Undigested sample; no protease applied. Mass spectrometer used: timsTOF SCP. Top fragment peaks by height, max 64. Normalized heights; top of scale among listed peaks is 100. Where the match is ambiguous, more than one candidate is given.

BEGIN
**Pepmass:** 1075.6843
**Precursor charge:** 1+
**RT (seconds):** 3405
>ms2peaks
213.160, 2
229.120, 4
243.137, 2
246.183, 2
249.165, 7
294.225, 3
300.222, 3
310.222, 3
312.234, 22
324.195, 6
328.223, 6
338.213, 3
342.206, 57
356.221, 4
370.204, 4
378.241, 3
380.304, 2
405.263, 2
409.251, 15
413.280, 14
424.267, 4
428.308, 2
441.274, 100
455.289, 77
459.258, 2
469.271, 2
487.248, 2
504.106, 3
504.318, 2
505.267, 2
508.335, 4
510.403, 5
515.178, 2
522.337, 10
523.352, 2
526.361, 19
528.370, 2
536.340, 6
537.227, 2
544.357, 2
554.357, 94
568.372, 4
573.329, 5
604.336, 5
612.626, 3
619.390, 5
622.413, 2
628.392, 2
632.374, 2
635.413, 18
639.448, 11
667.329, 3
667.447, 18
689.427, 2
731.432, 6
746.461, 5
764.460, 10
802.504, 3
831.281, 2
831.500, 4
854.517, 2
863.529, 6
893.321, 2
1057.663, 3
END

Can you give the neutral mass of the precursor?
Computed: 1074.677 Da. Method: (m/z − 1.00728) × 1.

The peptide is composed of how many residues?
Peptide length = 9 residues.

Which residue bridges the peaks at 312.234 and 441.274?
Observed 129.040, residue mass 129.043, matched to glutamate (E).

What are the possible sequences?
VIVELIYKV, probability 99%

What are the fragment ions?
* 213.160 = b2
* 229.120 = VE internal
* 243.137 = EL internal
* 246.183 = y2
* 312.234 = b3
* 324.195 = IVE-18 internal
* 338.213 = ELI-18 internal
* 342.206 = IVE internal
* 356.221 = ELI internal
* 409.251 = y3
* 413.280 = a4
* 441.274 = b4
* 455.289 = IVEL internal
* 504.318 = y4-18
* 522.337 = y4
* 526.361 = a5
* 536.340 = b5-18
* 554.357 = b5
* 635.413 = y5
* 639.448 = a6
* 667.447 = b6
* 746.461 = y6-18
* 764.460 = y6
* 863.529 = y7
* 1057.663 = p-18

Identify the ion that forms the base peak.
The signal at m/z 441.274 corresponds to b4, namely the first 4 residues (VIVE), charge 1+.

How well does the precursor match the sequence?
Theoretical m/z 1075.6762; mass error +7.6 ppm.